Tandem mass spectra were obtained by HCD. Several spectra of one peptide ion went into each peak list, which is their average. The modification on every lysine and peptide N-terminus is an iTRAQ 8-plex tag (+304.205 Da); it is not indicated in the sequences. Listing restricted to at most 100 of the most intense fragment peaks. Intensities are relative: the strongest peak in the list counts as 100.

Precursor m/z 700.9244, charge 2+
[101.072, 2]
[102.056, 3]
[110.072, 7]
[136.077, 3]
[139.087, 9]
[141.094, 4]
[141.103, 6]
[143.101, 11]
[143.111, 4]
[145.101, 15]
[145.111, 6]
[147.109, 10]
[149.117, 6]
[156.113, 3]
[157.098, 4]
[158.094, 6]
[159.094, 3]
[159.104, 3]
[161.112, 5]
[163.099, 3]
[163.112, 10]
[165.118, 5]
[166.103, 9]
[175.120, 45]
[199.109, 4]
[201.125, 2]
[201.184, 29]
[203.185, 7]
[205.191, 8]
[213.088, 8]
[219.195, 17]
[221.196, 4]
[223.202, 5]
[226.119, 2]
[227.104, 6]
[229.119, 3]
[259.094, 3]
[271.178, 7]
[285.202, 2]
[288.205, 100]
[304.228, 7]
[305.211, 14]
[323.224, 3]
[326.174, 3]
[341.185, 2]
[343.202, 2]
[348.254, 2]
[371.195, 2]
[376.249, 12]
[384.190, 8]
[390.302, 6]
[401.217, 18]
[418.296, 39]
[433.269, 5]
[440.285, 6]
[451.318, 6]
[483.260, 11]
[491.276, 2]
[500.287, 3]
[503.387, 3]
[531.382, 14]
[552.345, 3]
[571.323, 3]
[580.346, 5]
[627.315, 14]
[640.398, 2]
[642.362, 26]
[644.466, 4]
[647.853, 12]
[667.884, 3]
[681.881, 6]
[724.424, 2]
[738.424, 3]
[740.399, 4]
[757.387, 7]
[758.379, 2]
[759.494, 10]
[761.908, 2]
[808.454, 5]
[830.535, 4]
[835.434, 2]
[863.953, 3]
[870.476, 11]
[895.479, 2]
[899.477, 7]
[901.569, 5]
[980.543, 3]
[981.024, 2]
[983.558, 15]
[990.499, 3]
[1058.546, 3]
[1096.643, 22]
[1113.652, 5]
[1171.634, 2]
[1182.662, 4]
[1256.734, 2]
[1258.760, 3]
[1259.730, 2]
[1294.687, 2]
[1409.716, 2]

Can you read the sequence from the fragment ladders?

For precursor m/z 700.9244 and charge 2+: neutral mass 1399.834 Da.

Start at 19.018 (water plus a proton) and follow the y series from the C-terminus:
y1 175.120: +156.102 = R
y2 288.205: +113.085 = L/I
y4 500.287: +212.082 = tentatively D + P, order unknown
y5 571.323: +71.036 = A
y6 642.362: +71.039 = A
y7 757.387: +115.025 = D
y8 870.476: +113.089 = L/I
y9 983.558: +113.082 = L/I
Mass difference, last y ion to MH+: 417.28 = L/I with the terminal +304.21

b series read N-terminus first; origin at a proton (1.007):
b1 418.296: +417.289 = L/I with the terminal +304.21
b2 531.382: +113.086 = L/I
b3 644.466: +113.084 = L/I
b4 759.494: +115.028 = D
b5 830.535: +71.041 = A
b6 901.569: +71.034 = A
b8 1113.652: +212.083 = tentatively D + P, order unknown
Delta (MH+ - H2O - last b): 269.18 = tentatively L/I + R, order unknown

The steps fix LLLDAA<gap 212.083>LR, where a mass stands for residues that they leave open. I and L are not distinguished.

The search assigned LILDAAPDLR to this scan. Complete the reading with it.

PD accounts for the 212.083 gap (calc. 212.080).
Calculated mass 1399.834 Da; observed 1399.834 Da.

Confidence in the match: 99%
Annotation: 158.094 -> y1-NH3; 175.120 -> y1; 201.125 -> int. LD-CO; 213.088 -> int. PD; 229.119 -> int. LD; 271.178 -> y2-NH3; 288.205 -> y2; 305.211 -> intact tag; 326.174 -> int. PDL; 371.195 -> int. LDAA; 390.302 -> a1; 418.296 -> b1; 483.260 -> y4-NH3; 500.287 -> y4; 503.387 -> a2; 531.382 -> b2; 571.323 -> y5; 642.362 -> y6; 644.466 -> b3; 757.387 -> y7; 758.379 -> y7+i; 759.494 -> b4; 830.535 -> b5; 870.476 -> y8; 901.569 -> b6; 983.558 -> y9; 1113.652 -> b8